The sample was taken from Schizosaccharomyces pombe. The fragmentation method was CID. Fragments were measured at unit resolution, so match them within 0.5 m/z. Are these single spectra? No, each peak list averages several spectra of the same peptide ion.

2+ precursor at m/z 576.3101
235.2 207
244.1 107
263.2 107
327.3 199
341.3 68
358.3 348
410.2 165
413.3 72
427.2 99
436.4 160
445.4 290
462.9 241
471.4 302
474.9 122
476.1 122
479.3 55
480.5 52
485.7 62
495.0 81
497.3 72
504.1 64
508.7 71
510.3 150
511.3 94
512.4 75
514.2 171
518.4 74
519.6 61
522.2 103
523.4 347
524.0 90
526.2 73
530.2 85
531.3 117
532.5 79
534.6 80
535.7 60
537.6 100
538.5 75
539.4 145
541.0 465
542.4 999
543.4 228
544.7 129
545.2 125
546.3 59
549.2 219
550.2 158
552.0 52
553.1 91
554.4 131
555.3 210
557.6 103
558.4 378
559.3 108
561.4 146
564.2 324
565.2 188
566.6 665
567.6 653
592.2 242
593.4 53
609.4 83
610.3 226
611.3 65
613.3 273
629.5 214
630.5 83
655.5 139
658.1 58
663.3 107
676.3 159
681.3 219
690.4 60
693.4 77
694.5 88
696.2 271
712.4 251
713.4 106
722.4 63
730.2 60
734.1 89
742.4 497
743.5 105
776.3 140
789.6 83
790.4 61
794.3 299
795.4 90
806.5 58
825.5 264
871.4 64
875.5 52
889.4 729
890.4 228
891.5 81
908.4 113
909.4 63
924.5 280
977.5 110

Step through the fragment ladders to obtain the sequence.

The precursor appears at m/z 576.3101 with charge 2+; its neutral mass is 1150.606 Da.

y series, read from the C-terminus, starting from water plus a proton (19.018):
y2 244.1: +225.1 = maybe K/Q + P; order not shown
y3 358.3: +114.2 = N
y4 471.4: +113.1 = L/I
y5 542.4: +71.0 = A
y6 655.5: +113.1 = L/I
y7 742.4: +86.9 = S
y8 889.4: +147.0 = a mass that would fit F, or M(+15.99)
How far from the last y ion to MH+? 262.2 = maybe D + F, or D + M(+15.99), or M + M, or V + Y; order not shown

b-ion ladder, read starting at the N-terminus, from a single proton (1.007):
b2 263.2: +262.2 = maybe D + F, or D + M(+15.99), or M + M, or V + Y; order not shown
b3 410.2: +147.0 = a mass that would fit F, or M(+15.99)
b4 497.3: +87.1 = S
b5 610.3: +113.0 = L/I
b6 681.3: +71.0 = A
b7 794.3: +113.0 = L/I
b8 908.4: +114.1 = N
The whole peptide (MH+ - H2O) lies 225.2 above the last b ion, matching maybe K/Q + P; order not shown

Reading, N- to C-terminus: [gap 262.2][gap 147.0]SLALN[gap 225.1] (unresolved stretches are given as masses). L is written for L/I.

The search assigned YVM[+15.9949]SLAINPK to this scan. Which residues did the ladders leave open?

262.2: YV, 262.132 by calculation
147.0: M[+15.9949], 147.035 by calculation
225.1: PK, 225.148 by calculation
Peptide mass: 1150.606 Da (calculated).

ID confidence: 99%
Fragment annotation: [(235.2, "a2"), (244.1, "y2"), (263.2, "b2"), (358.3, "y3"), (410.2, "b3"), (445.4, "y8^2"), (471.4, "y4"), (479.3, "b4-18"), (495.0, "y9^2"), (497.3, "b4"), (542.4, "y5"), (543.4, "y5 M+1"), (592.2, "b5-18"), (610.3, "b5"), (611.3, "b5 M+1"), (655.5, "y6"), (663.3, "b6-18"), (681.3, "b6"), (742.4, "y7"), (743.5, "y7 M+1"), (776.3, "b7-18"), (794.3, "b7"), (795.4, "b7 M+1"), (871.4, "y8-18"), (889.4, "y8"), (908.4, "b8"), (909.4, "b8 M+1")]